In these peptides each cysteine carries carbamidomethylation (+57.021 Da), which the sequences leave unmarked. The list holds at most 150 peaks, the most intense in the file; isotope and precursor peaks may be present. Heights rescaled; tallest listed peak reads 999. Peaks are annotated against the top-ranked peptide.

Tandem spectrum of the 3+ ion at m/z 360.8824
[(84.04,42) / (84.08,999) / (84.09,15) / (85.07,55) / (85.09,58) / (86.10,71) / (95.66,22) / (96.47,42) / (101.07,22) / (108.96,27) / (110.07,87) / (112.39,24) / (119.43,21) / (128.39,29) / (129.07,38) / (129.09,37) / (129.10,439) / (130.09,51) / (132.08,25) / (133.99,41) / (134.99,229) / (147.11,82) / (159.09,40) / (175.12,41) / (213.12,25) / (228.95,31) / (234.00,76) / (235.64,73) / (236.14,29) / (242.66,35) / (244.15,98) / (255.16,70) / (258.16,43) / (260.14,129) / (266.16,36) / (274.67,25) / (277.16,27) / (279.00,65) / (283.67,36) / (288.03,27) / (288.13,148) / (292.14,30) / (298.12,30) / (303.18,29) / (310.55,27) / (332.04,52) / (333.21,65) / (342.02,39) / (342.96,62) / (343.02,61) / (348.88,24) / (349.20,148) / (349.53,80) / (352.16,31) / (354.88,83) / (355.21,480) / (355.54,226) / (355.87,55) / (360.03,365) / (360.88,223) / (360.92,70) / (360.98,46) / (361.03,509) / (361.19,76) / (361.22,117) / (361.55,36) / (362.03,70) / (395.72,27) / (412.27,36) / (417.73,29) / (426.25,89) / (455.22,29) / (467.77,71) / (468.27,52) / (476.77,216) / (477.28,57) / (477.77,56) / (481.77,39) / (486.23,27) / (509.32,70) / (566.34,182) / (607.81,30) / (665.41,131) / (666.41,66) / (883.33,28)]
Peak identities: 147.11 y1, 412.27 y3, 509.32 y4, 255.16 y4 2+, 566.34 y5, 283.67 y5 2+, 665.41 y6, 333.21 y6 2+, 426.25 y7 2+, 476.77 y8 2+, 467.77 b8 2+, 129.10 y1-H2O, 130.09 y1-NH3, 417.73 y7-NH3 2+, 213.12 b2-NH3, 354.88 p-H2O 3+, 355.21 p-NH3 3+, 360.88 p 3+, 292.14 GPH internal, 84.08 imm K-NH3, 110.07 imm H, 159.09 imm W, 85.09 imm K-NH3 13C, 355.54 p-NH3 3+ 13C, 355.87 p-NH3 3+ 13C2, 468.27 b8 2+ 13C, 477.28 y8 2+ 13C, 477.77 y8 2+ 13C2, 666.41 y6 13C
Possible identities:
#1 KTWVGPHKK, probability 0.99
Mods: none
Monoisotopic mass: 1079.6240 Da
Error: +1.3 ppm
Matched intensity: 53%
Bond coverage: 7 of 8
From protein: Uncharacterized protein (WBGene00099340, A0A454Y7G4)
Location: 97-105
Neutral mass: 1079.625 Da

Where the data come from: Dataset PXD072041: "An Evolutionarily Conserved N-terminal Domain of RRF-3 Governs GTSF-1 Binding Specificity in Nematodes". Species in the dataset: Caenorhabditis briggsae and Pristionchus pacificus. The sample: material: whole animals (gravid adults); genotype: wild type; treatment: IgG control (rabbit IgG); time: adult; extract: immunoprecipitation. Digestion was done with trypsin. Instrument = Q Exactive Plus; fragmentation = HCD.